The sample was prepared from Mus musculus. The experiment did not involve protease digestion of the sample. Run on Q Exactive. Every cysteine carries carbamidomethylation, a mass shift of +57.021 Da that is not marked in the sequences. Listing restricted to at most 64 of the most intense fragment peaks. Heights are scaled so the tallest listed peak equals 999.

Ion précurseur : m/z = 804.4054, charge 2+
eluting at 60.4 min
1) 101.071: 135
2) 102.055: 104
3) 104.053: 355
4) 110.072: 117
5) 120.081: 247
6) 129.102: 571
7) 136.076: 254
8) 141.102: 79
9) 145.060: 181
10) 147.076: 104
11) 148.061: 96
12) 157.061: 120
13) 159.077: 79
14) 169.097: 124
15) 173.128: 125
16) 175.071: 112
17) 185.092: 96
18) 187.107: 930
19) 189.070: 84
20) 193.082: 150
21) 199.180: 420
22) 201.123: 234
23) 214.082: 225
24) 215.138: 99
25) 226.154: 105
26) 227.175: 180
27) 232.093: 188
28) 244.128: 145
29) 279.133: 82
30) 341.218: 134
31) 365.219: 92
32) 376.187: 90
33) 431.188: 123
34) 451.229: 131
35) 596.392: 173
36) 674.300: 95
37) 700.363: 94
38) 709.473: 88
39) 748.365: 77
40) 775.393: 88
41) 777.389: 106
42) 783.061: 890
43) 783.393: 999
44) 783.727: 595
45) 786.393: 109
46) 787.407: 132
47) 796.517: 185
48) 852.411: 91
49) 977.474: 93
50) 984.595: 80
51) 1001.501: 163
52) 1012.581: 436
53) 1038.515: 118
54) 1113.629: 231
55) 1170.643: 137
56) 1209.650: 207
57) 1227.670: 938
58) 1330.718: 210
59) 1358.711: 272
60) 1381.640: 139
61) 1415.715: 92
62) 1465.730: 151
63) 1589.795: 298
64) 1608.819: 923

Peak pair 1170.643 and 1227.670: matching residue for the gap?
With a residue mass of 57.021, glycine (G) matches the gap of 57.027.

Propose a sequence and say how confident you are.
  LINVRLSSETGGMGSS, 0.99

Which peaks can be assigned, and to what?
1227.670 b12, 1012.581 b9, 199.180 a2, 104.053 immonium M, 1358.711 b13, 1113.629 b10, 1330.718 a13, 1209.650 b12-18, 232.093 y3-18, 227.175 b2, 596.392 b5, 193.082 y2, 1381.640 y14, 1170.643 b11, 341.218 b3, 175.071 y2-18, 102.055 immonium E, 1415.715 b14, 709.473 b6

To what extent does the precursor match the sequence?
We calculate m/z 804.4065, so the error is -1.4 ppm.

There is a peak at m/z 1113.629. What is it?
The peak at m/z 1113.629 is b10: the first 10 residues (LINVRLSSET), charge 1+.